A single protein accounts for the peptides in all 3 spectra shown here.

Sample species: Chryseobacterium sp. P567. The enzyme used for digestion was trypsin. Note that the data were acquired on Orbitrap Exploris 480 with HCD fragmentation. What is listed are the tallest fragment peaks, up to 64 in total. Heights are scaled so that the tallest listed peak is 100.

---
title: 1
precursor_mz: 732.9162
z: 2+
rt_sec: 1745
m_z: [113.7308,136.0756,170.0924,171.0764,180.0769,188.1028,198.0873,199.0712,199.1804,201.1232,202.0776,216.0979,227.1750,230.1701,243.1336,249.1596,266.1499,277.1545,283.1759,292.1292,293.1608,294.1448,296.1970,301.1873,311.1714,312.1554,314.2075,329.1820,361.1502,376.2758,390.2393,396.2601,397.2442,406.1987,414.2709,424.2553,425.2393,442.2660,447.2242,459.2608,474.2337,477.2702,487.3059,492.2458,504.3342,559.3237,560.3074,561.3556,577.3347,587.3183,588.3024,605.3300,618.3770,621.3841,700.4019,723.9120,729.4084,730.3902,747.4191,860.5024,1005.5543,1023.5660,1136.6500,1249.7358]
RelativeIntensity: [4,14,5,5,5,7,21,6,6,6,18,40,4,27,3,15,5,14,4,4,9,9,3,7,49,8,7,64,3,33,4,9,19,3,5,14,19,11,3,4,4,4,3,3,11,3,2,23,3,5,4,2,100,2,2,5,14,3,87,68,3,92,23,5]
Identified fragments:
y1: 376.2758
y2: 504.3342
y3: 561.3556
y4: 618.3770
y5: 747.4191
y6: 860.5024
y7: 1023.5660
y8: 1136.6500
y9: 1249.7358
b2: 216.0979
b3: 329.1820
b4: 442.2660
b5: 605.3300
y2-NH3: 487.3059
y5-H2O: 729.4084
y5-NH3: 730.3902
y7-H2O: 1005.5543
b2-H2O: 198.0873
b2-NH3: 199.0712
b3-H2O: 311.1714
b3-NH3: 312.1554
b4-H2O: 424.2553
b4-NH3: 425.2393
b5-H2O: 587.3183
b5-NH3: 588.3024
b6-H2O: 700.4019
a2: 188.1028
a3: 301.1873
a4: 414.2709
a5: 577.3347
precursor-H2O^2: 723.9120
int. LI-CO: 199.1804
int. SL: 201.1232
int. LI: 227.1750
int. LE: 243.1336
int. IY-CO: 249.1596
int. IY: 277.1545
int. SLI-H2O: 296.1970
int. SLI: 314.2075
int. LIY: 390.2393
int. YLE: 406.1987
int. SLIY: 477.2702
Y immonium: 136.0756
cleaved tag: 230.1701
Candidate: QSLIYLEGGQK[TMT6plex]
Conf.: near certain

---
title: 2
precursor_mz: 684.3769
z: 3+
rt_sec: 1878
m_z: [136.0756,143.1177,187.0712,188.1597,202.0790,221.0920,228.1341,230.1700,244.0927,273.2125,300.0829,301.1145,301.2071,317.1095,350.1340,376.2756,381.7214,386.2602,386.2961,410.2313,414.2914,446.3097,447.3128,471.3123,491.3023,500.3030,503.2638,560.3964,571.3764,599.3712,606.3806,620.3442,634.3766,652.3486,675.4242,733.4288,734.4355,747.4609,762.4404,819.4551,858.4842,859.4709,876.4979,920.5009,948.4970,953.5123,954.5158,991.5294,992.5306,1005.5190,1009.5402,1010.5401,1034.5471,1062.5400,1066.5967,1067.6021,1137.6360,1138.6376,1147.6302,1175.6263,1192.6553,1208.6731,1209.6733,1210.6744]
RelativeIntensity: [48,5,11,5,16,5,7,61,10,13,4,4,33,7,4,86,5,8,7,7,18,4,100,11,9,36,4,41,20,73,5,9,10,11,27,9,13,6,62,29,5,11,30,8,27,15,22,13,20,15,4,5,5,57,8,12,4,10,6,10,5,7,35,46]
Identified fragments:
y1: 376.2756
y2: 447.3128
y3: 560.3964
y4: 675.4242
y6: 876.4979
b2: 386.2602
b3: 500.3030
b4: 599.3712
b5: 762.4404
b6: 819.4551
b7: 948.4970
b8: 1005.5190
b9: 1062.5400
b10: 1175.6263
y6-H2O: 858.4842
y6-NH3: 859.4709
a4: 571.3764
a5: 734.4355
a7: 920.5009
a9: 1034.5471
a10: 1147.6302
int. GE: 187.0712
int. YG: 221.0920
int. LN: 228.1341
int. GEG: 244.0927
int. GEGG: 301.1145
int. NSD: 317.1095
int. YGE: 350.1340
Y immonium: 136.0756
cleaved tag: 230.1700
Candidate: [TMT6plex]-GVNVYGEGGLNSDIAK[TMT6plex]
Conf.: near certain

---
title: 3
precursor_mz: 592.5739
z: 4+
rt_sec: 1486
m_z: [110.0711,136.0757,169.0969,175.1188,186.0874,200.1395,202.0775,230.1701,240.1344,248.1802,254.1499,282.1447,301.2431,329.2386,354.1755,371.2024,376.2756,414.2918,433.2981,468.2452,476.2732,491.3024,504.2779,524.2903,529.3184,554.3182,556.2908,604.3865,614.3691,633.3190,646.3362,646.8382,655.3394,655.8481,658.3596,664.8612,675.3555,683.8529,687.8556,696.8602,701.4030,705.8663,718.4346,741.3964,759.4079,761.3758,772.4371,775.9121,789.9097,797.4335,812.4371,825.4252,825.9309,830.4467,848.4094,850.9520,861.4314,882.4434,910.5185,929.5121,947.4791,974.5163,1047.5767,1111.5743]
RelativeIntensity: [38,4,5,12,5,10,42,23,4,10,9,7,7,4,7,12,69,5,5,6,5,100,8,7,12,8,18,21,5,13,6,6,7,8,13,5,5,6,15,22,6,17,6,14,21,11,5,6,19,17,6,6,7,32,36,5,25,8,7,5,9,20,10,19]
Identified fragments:
y1: 376.2756
y2: 491.3024
y3: 604.3865
y4: 718.4346
b1: 329.2386
b2: 476.2732
b6: 861.4314
b7: 974.5163
b8: 1111.5743
b8^2: 556.2908
b10^2: 655.3394
b11^2: 705.8663
b13^2: 789.9097
b14^2: 825.4252
b15^2: 882.4434
y4-NH3: 701.4030
y5-NH3: 772.4371
b6-CH4SO: 797.4335
b7-CH4SO: 910.5185
b8-CH4SO: 1047.5767
b10-H2O^2: 646.3362
b11-H2O^2: 696.8602
a1: 301.2431
int. PA: 169.0969
int. AN: 186.0874
int. PAA: 240.1344
int. PAAN: 354.1755
int. PTTPA: 468.2452
H immonium: 110.0711
cleaved tag: 230.1701
b10-H2O^2 13C: 646.8382
b14^2 13C: 825.9309
Candidate: [TMT6plex]-VM[Oxidation]AQADIHPTTPAANIDK[TMT6plex]
Conf.: near certain

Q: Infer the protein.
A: TlpA family protein disulfide reductase (EU348_02095, A0A411DI17, Chryseobacterium indologenes).

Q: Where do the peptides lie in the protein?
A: QSLIYLEGGQK (80-90), VMAQADIHPTTPAANIDK (285-302), GVNVYGEGGLNSDIAK (417-432).

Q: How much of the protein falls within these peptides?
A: The covered part amounts to 45 of 513 residues (9%).